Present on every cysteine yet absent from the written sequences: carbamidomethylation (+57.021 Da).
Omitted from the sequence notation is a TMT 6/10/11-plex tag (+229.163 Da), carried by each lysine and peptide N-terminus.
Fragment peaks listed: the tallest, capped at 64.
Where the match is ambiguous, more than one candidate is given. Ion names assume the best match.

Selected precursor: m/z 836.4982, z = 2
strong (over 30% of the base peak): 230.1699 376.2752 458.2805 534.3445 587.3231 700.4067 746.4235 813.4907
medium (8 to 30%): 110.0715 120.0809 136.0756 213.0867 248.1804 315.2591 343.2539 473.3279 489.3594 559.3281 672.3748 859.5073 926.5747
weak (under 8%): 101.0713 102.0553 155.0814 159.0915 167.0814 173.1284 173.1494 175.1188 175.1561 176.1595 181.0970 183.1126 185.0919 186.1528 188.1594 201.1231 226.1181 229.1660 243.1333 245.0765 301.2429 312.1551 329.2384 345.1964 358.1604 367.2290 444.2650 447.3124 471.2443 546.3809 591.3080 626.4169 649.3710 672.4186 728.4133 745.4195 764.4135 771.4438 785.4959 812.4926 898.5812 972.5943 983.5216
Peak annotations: 376.2752 is y(1) +K, 447.3124 is y(2) +A, 534.3445 is y(3) +S, 649.3710 is y(4) +D, 746.4235 is y(5) +P, 859.5073 is y(6) +I, 972.5943 is y(7) +L, 343.2539 is b(1) +I, 458.2805 is b(2) +D, 587.3231 is b(3) +E, 700.4067 is b(4) +L, 813.4907 is b(5) +L, 926.5747 is b(6) +I, 728.4133 is y(5)-H2O, 315.2591 is a(1), 559.3281 is a(3), 785.4959 is a(5), 898.5812 is a(6), 185.0919 is internal PD-CO, 213.0867 is internal PD, 243.1333 is internal EL, 245.0765 is internal DE, 358.1604 is internal DEL, 471.2443 is internal DELL, 102.0553 is imm(E), 230.1699 is tag ion
Match: IDELLIPDSAK, 0.99
Mods: only the fixed ones; Backbone bonds with an ion: 10 of 10; Organism: Homo sapiens; Termini: one end was not made by the enzyme

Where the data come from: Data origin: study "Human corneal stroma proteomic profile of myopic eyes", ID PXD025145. Origin (species): Homo sapiens. The sample: run type: fraction series; material: corneal stroma tissue (surgical lenticule); clinical group: myopia; tmt channels: low myopia (3 pools) and high myopia (3 pools); fraction: fraction 8. Digestion enzyme: trypsin. For these measurements the instrument was Q Exactive and fragmentation was done by HCD.